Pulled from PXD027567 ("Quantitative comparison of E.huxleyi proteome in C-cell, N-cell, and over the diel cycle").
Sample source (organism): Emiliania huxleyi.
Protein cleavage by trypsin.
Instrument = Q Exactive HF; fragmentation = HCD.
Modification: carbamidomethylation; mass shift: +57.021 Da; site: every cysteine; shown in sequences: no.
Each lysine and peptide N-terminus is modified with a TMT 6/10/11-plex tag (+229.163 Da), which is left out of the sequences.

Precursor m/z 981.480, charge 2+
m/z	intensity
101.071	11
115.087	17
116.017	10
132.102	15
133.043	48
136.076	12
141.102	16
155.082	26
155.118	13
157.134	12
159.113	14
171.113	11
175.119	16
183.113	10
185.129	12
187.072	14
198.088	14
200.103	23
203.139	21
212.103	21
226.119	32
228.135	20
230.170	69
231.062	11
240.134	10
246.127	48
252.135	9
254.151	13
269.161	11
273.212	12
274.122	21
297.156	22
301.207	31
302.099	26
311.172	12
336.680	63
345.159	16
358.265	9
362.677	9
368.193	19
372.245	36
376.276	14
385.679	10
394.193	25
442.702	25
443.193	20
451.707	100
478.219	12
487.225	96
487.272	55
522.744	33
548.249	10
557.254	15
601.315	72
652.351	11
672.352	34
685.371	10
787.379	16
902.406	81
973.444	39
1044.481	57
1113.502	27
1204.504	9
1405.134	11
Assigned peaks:
132.102,y1
203.139,y2
301.207,b1
372.245,b2
487.272,b3
601.315,b4
672.352,b5
787.379,b6
902.406,b7
973.444,b8
1044.481,b9
1204.504,b10
185.129,y2-H2O
273.212,a1
200.103,int AGA
228.135,int VAG
302.099,int ADD
345.159,int ACI
133.043,C(cam) immonium
230.170,tag ion
What it could be: {"AADNADDAACIAGSVAGAL": "very strong"}
Modifications: only the fixed ones
Formula: C77[13C]4H133N22[15N]O31S
Theoretical neutral mass: 1960.9363 Da
Intensity explained: 43%
Bond coverage: 12 of 18
Source protein: fructose-bisphosphate aldolase (EMIHUDRAFT_436550, R1E5X1)
Protein positions: 100-118
Taxon: Emiliania huxleyi
Observed mass: 1960.945 Da
Cleavage: one end was not made by the enzyme